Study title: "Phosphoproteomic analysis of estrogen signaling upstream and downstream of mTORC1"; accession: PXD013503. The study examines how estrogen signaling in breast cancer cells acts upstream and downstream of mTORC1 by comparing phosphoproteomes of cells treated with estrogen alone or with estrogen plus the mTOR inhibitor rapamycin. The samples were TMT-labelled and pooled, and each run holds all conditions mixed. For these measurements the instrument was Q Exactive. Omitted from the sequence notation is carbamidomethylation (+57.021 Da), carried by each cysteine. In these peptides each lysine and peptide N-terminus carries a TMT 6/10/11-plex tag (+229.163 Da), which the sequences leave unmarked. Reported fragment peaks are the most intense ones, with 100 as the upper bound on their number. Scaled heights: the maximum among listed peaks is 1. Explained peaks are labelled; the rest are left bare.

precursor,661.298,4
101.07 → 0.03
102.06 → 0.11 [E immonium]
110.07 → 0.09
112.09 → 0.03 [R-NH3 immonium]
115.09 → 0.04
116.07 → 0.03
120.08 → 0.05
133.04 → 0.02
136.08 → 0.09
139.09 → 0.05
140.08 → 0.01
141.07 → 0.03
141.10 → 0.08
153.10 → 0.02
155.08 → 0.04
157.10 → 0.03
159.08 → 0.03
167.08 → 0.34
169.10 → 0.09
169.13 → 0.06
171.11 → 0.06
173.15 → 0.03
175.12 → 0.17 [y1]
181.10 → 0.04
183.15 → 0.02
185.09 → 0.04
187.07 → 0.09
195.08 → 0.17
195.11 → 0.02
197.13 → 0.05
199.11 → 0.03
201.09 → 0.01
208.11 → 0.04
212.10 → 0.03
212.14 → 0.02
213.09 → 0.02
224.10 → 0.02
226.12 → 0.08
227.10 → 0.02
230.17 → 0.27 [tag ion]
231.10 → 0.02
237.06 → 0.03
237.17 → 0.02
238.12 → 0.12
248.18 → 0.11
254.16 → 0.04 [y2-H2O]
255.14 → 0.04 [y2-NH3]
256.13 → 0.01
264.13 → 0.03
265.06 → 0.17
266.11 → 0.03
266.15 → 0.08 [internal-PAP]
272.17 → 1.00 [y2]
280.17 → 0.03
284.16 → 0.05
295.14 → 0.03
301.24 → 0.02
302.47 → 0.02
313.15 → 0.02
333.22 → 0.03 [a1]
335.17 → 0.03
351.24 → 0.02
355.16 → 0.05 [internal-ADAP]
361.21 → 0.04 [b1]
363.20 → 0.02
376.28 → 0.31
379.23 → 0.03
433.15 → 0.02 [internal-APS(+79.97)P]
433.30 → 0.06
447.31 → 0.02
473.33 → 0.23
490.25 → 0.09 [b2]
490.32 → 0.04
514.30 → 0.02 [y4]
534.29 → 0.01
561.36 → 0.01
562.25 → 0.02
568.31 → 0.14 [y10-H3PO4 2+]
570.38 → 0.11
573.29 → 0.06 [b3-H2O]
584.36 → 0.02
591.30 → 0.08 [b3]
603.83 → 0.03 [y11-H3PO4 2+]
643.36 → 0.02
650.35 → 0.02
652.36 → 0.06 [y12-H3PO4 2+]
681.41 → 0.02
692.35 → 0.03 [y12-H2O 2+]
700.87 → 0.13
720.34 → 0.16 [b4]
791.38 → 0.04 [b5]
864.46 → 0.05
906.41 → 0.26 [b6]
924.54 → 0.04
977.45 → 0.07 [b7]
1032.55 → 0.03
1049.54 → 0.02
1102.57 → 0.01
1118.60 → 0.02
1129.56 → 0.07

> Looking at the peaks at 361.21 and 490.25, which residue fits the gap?
Spacing 129.04 -> glutamate (E), residue mass 129.04.

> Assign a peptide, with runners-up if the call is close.
1. METEADAPS(+79.97)PAPS(+79.97)LGERLEPR (confident)